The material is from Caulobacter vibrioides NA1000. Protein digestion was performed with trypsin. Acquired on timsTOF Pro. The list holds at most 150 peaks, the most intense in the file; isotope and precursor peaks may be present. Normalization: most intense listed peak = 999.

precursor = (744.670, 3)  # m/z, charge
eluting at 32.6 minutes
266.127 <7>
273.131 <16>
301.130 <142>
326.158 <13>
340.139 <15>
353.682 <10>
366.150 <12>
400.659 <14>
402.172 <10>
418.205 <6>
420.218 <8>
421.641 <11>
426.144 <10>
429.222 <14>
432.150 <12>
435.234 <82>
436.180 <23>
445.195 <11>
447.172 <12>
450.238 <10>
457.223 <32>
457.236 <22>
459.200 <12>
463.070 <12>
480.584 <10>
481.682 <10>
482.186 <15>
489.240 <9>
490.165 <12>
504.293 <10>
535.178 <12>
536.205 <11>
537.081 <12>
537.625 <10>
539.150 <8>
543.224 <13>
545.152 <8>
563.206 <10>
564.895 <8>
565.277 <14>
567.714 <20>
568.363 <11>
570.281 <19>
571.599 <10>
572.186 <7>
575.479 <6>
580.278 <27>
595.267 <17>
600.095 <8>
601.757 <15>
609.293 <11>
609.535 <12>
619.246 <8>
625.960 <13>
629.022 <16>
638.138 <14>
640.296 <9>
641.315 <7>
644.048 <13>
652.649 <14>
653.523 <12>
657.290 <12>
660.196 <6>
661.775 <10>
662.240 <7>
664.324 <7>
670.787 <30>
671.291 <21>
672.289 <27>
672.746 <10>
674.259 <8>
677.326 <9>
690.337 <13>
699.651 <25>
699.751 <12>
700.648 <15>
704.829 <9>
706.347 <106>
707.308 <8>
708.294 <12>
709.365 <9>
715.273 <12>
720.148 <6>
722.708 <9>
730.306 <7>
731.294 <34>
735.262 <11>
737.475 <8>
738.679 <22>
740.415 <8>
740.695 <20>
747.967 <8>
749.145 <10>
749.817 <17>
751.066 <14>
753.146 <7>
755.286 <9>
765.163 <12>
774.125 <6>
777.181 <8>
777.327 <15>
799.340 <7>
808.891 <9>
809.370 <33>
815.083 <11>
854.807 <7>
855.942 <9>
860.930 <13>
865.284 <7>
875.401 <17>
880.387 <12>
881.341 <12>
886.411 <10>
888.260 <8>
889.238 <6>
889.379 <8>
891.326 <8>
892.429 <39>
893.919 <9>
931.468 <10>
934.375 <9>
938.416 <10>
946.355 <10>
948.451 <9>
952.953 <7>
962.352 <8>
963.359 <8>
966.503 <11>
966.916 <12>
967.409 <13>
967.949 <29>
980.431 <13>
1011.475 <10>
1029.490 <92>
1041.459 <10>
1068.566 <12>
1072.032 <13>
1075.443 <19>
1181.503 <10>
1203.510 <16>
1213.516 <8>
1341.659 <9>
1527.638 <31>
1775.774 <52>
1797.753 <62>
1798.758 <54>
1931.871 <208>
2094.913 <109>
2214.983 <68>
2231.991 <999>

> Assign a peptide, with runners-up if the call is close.
HYGVC[Carbamidomethyl]GGC[Carbamidomethyl]ALQHWAAEPYR
Confidence in the match: 0.99

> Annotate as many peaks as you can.
y3 +PYR (435.23), y6 +AAE (706.35), y6++ (353.68), y7 +W (892.43), y8 +H (1029.49), y11 +ALQ (1341.66), y15 (1775.77), y17 +GV (1931.87), y18 +Y (2094.91), b2 +HY (301.13), b4 +GV (457.22), b6 +C[Carbamidomethyl]G (674.26), b7 +G (731.29), b7++ (366.15), b8 +C[Carbamidomethyl] (891.33), b9 +A (962.35), b9++ (481.68), b10 +L (1075.44), b11 +Q (1203.51), b12++ +H (670.79), b14++ +WA (799.34), b16 +AE (1797.75), y3-NH3 (418.21), y7-NH3 (875.40), y8-H2O (1011.48), y9-H2O++ (570.28), b3-H2O (340.14), b12-H2O++ (661.78), a2 (273.13), a4 (429.22), precursor (2231.99), b12++ M+1 (671.29), b9 M+1 (963.36), b16 M+1 (1798.76)

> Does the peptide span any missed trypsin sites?
There are none.

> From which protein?
Uncharacterized RNA methyltransferase CC_1326 (CC_1326, Q9A8M7), residues 64 to 82.

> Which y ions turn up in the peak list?
y3, y6, y7, y8, y11, y15, y17 and y18.

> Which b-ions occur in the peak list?
b2, b4, b6, b7, b8, b9, b10, b11, b12, b14 and b16.